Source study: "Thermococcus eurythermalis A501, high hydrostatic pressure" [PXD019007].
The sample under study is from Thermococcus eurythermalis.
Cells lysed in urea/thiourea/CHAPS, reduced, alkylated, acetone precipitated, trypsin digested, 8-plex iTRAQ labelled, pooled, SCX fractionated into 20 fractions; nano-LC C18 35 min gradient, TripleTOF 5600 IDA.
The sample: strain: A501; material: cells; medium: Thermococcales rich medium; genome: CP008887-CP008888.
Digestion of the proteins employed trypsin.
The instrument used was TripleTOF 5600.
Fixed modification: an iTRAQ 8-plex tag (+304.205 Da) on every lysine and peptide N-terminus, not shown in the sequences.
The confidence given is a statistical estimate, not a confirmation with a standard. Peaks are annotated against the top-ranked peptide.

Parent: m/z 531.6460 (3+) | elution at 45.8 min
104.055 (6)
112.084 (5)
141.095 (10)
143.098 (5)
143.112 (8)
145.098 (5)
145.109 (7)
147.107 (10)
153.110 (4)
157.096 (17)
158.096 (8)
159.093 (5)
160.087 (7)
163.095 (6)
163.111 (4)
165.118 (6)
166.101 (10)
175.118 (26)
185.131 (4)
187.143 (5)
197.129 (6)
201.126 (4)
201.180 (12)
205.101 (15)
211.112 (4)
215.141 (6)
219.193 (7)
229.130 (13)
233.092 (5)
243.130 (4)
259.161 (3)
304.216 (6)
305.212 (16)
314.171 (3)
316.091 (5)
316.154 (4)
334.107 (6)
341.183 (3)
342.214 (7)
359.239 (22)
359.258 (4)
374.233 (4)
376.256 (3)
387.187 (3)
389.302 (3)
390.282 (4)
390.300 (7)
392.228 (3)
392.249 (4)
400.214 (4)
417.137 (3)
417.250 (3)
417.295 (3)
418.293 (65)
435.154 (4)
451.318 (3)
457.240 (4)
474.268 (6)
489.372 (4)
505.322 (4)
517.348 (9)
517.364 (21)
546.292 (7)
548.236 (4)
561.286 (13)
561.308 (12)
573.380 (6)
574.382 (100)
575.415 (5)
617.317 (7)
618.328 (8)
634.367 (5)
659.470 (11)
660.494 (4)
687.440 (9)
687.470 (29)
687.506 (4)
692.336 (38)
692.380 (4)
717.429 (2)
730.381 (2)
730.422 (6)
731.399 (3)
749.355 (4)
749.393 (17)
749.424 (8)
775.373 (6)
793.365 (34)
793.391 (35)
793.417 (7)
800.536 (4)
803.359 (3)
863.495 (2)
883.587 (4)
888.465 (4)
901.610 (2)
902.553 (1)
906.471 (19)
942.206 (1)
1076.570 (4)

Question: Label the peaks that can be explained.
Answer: 175.118 = y1 +R, 359.239 = y3 +LA, 474.268 = y4 +D, 561.308 = y5 +S, 692.336 = y6 +M, 793.391 = y7 +T, 906.471 = y8 +I, 1076.570 = y10 +GI, 418.293 = b1 +L, 517.364 = b2 +V, 574.382 = b3 +G, 687.470 = b4 +I, 901.610 = b6 +IT, 229.130 = y2-NH3, 342.214 = y3-NH3, 457.240 = y4-NH3, 775.373 = y7-H2O, 888.465 = y8-H2O, 883.587 = b6-H2O, 390.300 = a1, 489.372 = a2, 157.096 = int. VG, 334.107 = int. MSD, 387.187 = int. SDLA, 435.154 = int. TMSD, 104.055 = imm M, 305.212 = cleaved tag

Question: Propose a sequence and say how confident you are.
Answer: LVGIITMSDLAR
Match probability: 0.99
Could also be: none

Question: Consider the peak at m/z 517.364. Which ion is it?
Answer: For m/z 517.364, the assignment is b2: the first 2 residues (LV), charge 1+.

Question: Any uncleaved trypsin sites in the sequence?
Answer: No, none.

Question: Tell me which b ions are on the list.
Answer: b1, b2, b3, b4 and b6.

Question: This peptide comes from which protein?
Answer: Inosine-5'-monophosphate dehydrogenase (guaB, A0A097QR84), residues 193 to 204.